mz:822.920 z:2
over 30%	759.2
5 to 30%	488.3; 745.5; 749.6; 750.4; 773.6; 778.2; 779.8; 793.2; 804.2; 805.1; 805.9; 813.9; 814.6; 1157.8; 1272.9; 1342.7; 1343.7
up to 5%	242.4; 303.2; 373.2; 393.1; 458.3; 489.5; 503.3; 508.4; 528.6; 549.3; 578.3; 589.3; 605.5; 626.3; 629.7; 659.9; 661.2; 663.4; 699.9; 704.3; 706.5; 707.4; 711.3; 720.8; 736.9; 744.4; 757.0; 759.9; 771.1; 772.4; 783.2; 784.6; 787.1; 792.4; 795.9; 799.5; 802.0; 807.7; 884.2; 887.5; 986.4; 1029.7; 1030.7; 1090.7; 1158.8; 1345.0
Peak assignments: 303.2 is y2+ +RK, 1029.7 is y10+, 1157.8 is y12+ +AG, 1272.9 is y13+ +D, 373.2 is b3+ +SRE, 488.3 is b4+ +D, 745.5 is b7+ +AGE, 887.5 is b9+ +AA, 986.4 is b10+ +V, 1342.7 is b14+, 799.5 is b8-NH3+, 813.9 is precursor-H2O++, 1158.8 is y12+ iso1, 1343.7 is b14+ iso1
Interpretation: SREDAGEAAVLGADRK (secure, 99%)
Calculated monoisotopic mass: 1643.8227 Da
Matched intensity: 18%
Backbone bonds with an ion: 7 of 15
Protein match: LPXTG-motif cell wall anchor domain-containing protein (SAMN02745229_03947, A0A1M6FNZ2)
Location: 42-57
Measured neutral mass: 1643.825 Da
Stretches of unproven order: S1-E3, A5-G6, L11-D14, R15-K16

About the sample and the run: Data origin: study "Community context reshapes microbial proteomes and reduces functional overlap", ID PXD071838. Seven gut bacterial species were grown in YCFA medium with wheat straw fiber or fructose as single cultures, pairwise cultures and four-member consortia to test how community partners reshape each species' proteome. Cell pellets and culture supernatants were profiled by GeLC-MS/MS or fractionated shotgun proteomics. Digestion protease: trypsin. Fragmentation by CID. Fragment m/z values are accurate only to about 0.5.